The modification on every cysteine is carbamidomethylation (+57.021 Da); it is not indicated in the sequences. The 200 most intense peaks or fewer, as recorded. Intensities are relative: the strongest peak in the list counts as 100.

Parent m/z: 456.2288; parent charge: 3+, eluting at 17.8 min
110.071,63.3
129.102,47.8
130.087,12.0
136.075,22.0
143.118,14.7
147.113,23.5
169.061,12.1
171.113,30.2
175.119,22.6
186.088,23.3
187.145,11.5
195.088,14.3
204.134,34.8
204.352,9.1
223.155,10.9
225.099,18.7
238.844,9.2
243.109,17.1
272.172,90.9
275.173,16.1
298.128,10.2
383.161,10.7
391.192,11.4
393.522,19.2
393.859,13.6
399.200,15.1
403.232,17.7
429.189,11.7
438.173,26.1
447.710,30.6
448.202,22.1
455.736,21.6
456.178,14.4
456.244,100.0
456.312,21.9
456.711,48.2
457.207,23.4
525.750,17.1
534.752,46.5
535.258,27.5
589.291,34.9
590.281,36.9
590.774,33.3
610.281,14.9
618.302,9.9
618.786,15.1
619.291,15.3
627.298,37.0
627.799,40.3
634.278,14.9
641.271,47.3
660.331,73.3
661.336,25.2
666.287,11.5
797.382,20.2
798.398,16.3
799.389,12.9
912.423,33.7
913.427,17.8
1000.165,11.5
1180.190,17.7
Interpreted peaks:
* 147.113 = y1
* 204.134 = y2
* 275.173 = y3
* 403.232 = y4
* 589.291 = y6
* 660.331 = y7
* 797.382 = y8
* 399.200 = y8^2
* 912.423 = y9
* 534.752 = y11^2
* 627.298 = y13^2
* 171.113 = b2
* 129.102 = y1-H2O
* 130.087 = y1-NH3
* 447.710 = y9-H2O^2
* 448.202 = y9-NH3^2
* 525.750 = y11-H2O^2
* 590.281 = y12-NH3^2
* 618.302 = y13-H2O^2
* 618.786 = y13-NH3^2
* 143.118 = a2
* 186.088 = internal GQ
* 243.109 = internal GQG
* 110.071 = imm. H
* 535.258 = y11^2+i
* 619.291 = y13-NH3^2+i
* 627.799 = y13^2+i
* 661.336 = y7+i
* 913.427 = y9+i
Interpretation: LGQGVN(deam)HAADQAGK
Probability correct: 0.98
Mods: deamidation on N6
Formula: C56H91N19O21
Mass error: +0.6 ppm
Explained intensity: 53%
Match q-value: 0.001
Protein match: Suprabasin (SBSN, Q6UWP8)
Order not fixed by the main ion series: G4-V5, A9-D10

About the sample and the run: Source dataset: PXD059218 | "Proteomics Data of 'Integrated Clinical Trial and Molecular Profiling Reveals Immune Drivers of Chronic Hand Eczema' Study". The analysed material came from Homo sapiens. Recorded for this sample: material: skin. Peptides were produced with trypsin as the protease. Instrument: Orbitrap Exploris 480; fragmentation: HCD.